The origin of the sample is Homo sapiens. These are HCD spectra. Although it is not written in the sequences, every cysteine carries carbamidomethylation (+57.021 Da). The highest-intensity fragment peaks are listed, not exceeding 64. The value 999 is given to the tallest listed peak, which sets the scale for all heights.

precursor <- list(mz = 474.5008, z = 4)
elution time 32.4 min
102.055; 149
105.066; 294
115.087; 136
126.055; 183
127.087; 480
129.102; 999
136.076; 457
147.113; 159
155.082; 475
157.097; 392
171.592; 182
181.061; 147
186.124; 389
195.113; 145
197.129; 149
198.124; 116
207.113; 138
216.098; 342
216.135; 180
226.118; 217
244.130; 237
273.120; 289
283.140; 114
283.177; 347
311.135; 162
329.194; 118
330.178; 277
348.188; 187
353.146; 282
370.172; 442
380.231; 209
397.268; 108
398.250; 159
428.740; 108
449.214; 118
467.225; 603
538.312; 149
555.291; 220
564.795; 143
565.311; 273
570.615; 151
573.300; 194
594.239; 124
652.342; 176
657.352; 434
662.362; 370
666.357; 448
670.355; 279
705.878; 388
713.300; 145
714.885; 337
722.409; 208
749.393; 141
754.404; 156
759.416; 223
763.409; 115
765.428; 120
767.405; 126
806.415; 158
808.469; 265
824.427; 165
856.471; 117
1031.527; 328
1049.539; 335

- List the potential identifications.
  1) SQGPPPPGKPQGPPPQGGSK: confident, 99%

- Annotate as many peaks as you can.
  147.11: y1, 348.19: y4, 573.30: y6, 670.36: y7, 767.41: y8, 824.43: y9, 1049.54: y11, 666.36: y14^2+, 714.89: y15^2+, 763.41: y16^2+, 216.10: b2, 273.12: b3, 370.17: b4, 467.23: b5, 564.80: b12^2+, 129.10: y1-18, 216.14: y2-18, 330.18: y4-18, 555.29: y6-18, 652.34: y7-18, 749.39: y8-18, 806.42: y9-18, 1031.53: y11-18, 657.35: y14-18^2+, 705.88: y15-18^2+, 754.40: y16-18^2+, 353.15: b4-17, 449.21: b5-18, 127.09: internal-GP-28, 155.08: internal-GP, 186.12: internal-GK, 195.11: internal-PP, 198.12: internal-PQ-28, 226.12: internal-PQ, 283.14: internal-QGP, 283.18: internal-PGK, 380.23: internal-PPGK, 565.31: internal-PGKPQG

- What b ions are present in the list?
  b2, b3, b4, b5 and b12.

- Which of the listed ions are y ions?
  y1, y4, y6, y7, y8, y9, y11, y14, y15 and y16.